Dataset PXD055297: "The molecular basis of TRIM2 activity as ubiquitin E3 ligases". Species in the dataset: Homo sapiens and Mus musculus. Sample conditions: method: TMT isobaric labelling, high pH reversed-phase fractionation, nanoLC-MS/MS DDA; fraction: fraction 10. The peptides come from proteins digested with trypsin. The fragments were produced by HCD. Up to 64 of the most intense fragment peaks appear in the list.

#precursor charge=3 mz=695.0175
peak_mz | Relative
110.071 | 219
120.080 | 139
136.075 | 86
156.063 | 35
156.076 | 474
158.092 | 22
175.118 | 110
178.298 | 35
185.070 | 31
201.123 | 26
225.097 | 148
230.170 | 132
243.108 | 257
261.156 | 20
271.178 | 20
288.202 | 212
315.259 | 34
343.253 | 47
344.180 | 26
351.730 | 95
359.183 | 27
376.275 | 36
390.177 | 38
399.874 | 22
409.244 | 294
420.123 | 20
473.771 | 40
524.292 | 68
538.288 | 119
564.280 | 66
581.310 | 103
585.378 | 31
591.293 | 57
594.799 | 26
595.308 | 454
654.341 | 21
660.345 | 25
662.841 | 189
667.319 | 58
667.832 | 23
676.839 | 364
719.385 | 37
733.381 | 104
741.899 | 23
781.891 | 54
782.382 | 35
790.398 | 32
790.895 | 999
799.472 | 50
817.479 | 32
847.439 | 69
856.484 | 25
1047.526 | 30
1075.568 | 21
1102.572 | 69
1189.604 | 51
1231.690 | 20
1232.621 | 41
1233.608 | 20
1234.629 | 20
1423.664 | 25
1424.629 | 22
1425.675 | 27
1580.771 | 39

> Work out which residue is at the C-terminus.
Residue: histidine (H).

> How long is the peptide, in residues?
13 residues long.

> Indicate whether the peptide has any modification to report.
Yes. Present: a TMT 6/10/11-plex tag on the N-terminus and a TMT 6/10/11-plex tag on K1.

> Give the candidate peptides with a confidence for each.
- [TMT6plex]-K[TMT6plex]DDEENYLDLFSH	almost certain

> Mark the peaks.
790.895 -> b9^2+, 156.076 -> y1, 595.308 -> b6^2+, 676.839 -> b7^2+, 409.244 -> b3^2+, 243.108 -> y2, 110.071 -> imm(H), 225.097 -> y2-18, 120.080 -> imm(F), 230.170 -> intact tag, 538.288 -> b5^2+, 733.381 -> b8^2+, 351.730 -> b2^2+, 136.075 -> imm(Y), 847.439 -> b10^2+, 781.891 -> b9-18^2+, 1189.604 -> b6, 799.472 -> b3-18, 473.771 -> b4^2+, 1580.771 -> b9, 390.177 -> y3, 782.382 -> b9-17^2+, 817.479 -> b3, 667.832 -> b7-18^2+, 1075.568 -> b5

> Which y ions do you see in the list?
y1, y2 and y3.

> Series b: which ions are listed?
b2, b3, b4, b5, b6, b7, b8, b9 and b10.

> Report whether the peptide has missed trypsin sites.
The peptide has 1, after K1.